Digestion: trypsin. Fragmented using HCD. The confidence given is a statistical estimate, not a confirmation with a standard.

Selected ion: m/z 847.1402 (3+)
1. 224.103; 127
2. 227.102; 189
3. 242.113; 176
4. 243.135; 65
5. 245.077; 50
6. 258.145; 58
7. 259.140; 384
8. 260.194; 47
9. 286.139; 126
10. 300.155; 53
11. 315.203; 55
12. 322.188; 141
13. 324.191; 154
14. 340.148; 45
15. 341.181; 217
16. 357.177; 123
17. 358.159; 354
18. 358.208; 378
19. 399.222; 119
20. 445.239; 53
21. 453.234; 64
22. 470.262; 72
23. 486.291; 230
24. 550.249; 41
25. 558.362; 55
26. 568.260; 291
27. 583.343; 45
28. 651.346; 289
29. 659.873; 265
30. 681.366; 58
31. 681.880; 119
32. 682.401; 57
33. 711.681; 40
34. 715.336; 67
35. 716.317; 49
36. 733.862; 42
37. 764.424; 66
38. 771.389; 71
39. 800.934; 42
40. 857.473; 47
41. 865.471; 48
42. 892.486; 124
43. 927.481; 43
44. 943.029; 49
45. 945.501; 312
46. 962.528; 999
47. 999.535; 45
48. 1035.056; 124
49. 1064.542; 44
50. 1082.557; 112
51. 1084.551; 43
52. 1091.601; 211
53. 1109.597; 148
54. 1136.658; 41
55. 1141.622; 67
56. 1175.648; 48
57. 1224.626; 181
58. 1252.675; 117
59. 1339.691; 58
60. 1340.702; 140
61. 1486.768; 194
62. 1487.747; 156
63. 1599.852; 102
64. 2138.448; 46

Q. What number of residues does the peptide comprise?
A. Residues: 23.

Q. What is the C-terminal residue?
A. It is lysine (K).

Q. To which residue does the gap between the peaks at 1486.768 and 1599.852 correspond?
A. The step is 113.084; leucine or isoleucine (L/I) has residue mass 113.084 and matches it.

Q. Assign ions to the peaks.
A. 486.291 -> y4 | 945.501 -> y8 | 1082.557 -> y9 +H | 1252.675 -> y11 +GL | 1339.691 -> y12 +S | 1486.768 -> y13 +F | 1599.852 -> y14 +I | 892.486 -> y16++ +AI | 999.535 -> y18++ +DV | 1035.056 -> y19++ +A | 1091.601 -> y20++ +L | 259.140 -> b2 +[Carbamyl]-SK | 358.208 -> b3 +V | 258.145 -> y2-H2O | 1064.542 -> y9-H2O | 242.113 -> b2-NH3 | 341.181 -> b3-NH3 | 286.139 -> ADV internal | 300.155 -> LAD internal | 357.177 -> ADVA internal | 399.222 -> VLAD internal

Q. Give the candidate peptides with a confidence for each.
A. [Carbamyl]-SKVLADVAIIFSGLHPTNFPIEK
Certainty: 0.95